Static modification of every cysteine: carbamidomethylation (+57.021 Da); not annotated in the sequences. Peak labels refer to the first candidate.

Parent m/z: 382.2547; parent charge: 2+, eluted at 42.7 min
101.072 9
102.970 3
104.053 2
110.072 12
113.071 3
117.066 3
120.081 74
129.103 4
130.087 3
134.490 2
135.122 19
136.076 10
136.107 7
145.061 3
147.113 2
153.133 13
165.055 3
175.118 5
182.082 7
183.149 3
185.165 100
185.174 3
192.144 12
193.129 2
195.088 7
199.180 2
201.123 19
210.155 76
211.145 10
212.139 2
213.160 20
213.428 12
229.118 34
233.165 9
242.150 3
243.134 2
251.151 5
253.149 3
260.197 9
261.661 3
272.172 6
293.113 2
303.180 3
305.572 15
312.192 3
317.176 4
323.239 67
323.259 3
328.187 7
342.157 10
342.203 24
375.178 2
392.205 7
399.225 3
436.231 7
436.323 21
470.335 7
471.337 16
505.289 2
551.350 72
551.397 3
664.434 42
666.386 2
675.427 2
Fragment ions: 153.133 y1; 210.155 y2; 323.239 y3; 436.323 y4; 551.350 y5; 664.434 y6; 213.160 b2; 328.187 b3; 135.122 y1-H2O; 136.107 y1-NH3; 192.144 y2-H2O; 193.129 y2-NH3; 185.165 a2; 201.123 internal-LD-CO; 229.118 internal-LD; 342.203 internal-LDI; 399.225 internal-DILG
Best match: VLDILGK(+6)
P(correct): 99%
Competing matches: nothing close
Mods: a heavy SILAC label on K7
Chemical formula: C29[13C]6H64N8O10
Monoisotopic mass: 762.4947 Da
Matched intensity: 63%
Backbone bonds with an ion: 6 of 6
Species: Mus musculus

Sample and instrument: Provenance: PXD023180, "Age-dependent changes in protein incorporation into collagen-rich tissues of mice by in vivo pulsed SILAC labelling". Sample: Mus musculus. Recorded for this sample: treatment: pulsed SILAC heavy lysine diet. Proteins were subjected to digestion with trypsin. Fragmentation method: HCD.